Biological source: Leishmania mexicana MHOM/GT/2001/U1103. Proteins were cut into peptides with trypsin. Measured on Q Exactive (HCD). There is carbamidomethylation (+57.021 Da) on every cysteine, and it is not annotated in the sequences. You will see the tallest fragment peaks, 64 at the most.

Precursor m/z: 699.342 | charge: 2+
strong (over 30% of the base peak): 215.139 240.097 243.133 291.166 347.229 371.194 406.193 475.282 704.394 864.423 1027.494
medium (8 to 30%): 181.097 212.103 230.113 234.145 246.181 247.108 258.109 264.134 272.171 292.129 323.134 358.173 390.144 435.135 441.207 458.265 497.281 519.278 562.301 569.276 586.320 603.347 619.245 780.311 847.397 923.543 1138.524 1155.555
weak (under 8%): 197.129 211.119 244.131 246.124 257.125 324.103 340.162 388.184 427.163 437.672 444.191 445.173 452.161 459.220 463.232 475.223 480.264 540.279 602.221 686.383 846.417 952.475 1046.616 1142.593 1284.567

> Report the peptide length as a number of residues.
Residue count: 11.

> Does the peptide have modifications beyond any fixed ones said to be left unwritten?
None.

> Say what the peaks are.
m/z 246.181: y2
m/z 347.229: y3
m/z 475.282: y4
m/z 603.347: y5
m/z 704.394: y6
m/z 864.423: y7
m/z 1027.494: y8
m/z 1155.555: y9
m/z 1284.567: y10
m/z 243.133: b2
m/z 371.194: b3
m/z 458.265: y4-NH3
m/z 586.320: y5-NH3
m/z 686.383: y6-H2O
m/z 846.417: y7-H2O
m/z 847.397: y7-NH3
m/z 1138.524: y9-NH3
m/z 569.276: y9-H2O^2
m/z 215.139: a2
m/z 212.103: TQ-H2O internal
m/z 230.113: TQ internal
m/z 240.097: EQ-H2O internal
m/z 257.125: QQ internal
m/z 258.109: EQ internal
m/z 264.134: QY-CO internal
m/z 292.129: QY internal
m/z 324.103: YC internal
m/z 340.162: TQQ-H2O internal
m/z 358.173: TQQ internal
m/z 390.144: CTQ internal
m/z 452.161: QYC internal
m/z 459.220: TQQT internal

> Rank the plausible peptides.
LEQYCTQQTVK [99%]

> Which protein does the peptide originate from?
Uncharacterized protein (LMXM_30_1230, E9B1S1), residues 105 to 115.

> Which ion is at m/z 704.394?
The signal at m/z 704.394 corresponds to y6, namely the last 6 residues (TQQTVK), charge 1+.

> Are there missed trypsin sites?
The peptide contains none.

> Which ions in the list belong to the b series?
b2 and b3.